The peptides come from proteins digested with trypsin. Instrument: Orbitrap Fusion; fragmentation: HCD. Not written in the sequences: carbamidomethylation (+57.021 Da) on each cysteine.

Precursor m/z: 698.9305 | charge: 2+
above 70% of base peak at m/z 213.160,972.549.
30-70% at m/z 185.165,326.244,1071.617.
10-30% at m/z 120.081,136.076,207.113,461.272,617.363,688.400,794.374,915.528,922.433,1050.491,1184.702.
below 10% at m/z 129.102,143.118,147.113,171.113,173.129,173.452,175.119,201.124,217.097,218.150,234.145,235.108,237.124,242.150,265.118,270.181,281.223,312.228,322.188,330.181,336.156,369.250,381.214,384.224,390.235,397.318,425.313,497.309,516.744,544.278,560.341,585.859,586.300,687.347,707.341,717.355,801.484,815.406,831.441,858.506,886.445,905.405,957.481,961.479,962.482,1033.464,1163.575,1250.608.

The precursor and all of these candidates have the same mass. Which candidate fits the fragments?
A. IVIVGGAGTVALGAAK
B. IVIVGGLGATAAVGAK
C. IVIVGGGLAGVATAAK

C, IVIVGGGLAGVATAAK. Per candidate, the matched b and y ions number 10 for A, 12 for B and 16 for C.

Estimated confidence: 0.99
Marked peaks: 129.10 -> y(1)-H2O, 143.12 -> int. GL-CO, 147.11 -> y(1), 171.11 -> int. GL, 185.17 -> a(2), 201.12 -> y(2)-NH3, 213.16 -> b(2), 218.15 -> y(2), 242.15 -> int. GLA, 270.18 -> int. IVG, 312.23 -> int. VIV, 326.24 -> b(3), 369.25 -> int. VIVG, 390.24 -> y(4), 397.32 -> a(4), 425.31 -> b(4), 461.27 -> y(5), 560.34 -> y(6), 617.36 -> y(7), 688.40 -> y(8), 801.48 -> y(9), 858.51 -> y(10), 915.53 -> y(11), 972.55 -> y(12), 1071.62 -> y(13), 1184.70 -> y(14)
Probable co-eluting peptide: FSLQQSYYFSK/2 at m/z 699.34, with 234.15 -> y(2), 235.11 -> b(2), 381.21 -> y(3), 544.28 -> y(4), 707.34 -> y(5), 794.37 -> y(6), 922.43 -> y(7), 1050.49 -> y(8), 1163.58 -> y(9), 1250.61 -> y(10)